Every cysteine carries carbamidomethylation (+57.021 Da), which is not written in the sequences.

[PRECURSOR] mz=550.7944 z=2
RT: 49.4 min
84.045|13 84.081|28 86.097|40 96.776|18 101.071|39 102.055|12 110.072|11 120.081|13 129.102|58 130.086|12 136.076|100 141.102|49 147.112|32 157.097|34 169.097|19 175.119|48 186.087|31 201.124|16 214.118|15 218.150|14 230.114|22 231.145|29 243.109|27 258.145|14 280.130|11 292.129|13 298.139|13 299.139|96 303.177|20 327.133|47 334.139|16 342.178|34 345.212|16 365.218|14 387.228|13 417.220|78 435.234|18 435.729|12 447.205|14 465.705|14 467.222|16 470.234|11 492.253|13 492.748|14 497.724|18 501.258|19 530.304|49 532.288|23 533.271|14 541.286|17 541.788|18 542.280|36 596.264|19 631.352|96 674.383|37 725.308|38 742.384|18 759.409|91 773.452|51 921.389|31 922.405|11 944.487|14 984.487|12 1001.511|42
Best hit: VGGQQTINQR - 99%
PTMs: none; Elemental formula: C44H77N17O16; Theoretical neutral mass: 1099.5734 Da; Intensity explained: 50%; Cleavages seen: 9 of 9; Neutral mass: 1099.574 Da
Interpreted peaks:
175.119,y1
303.177,y2
417.220,y3
530.304,y4
631.352,y5
759.409,y6
944.487,y8
1001.511,y9
501.258,y9^2+
157.097,b2
214.118,b3
342.178,b4
470.234,b5
742.384,y6-17
435.234,y7-18^2+
435.729,y7-17^2+
984.487,y9-17
492.253,y9-18^2+
492.748,y9-17^2+
129.102,a2
541.788,p-18^2+
542.280,p-17^2+
186.087,int. GQ
230.114,int. QT
243.109,int. NQ
84.045,imm Q-17
86.097,imm L/I
101.071,imm Q

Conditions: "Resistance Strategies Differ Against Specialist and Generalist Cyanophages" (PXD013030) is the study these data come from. Conditions of this sample: organism: Synechococcus; treatment: cyanophage infection. The peptides result from digestion with trypsin. The instrument was Q Exactive, and the fragmentation method was HCD.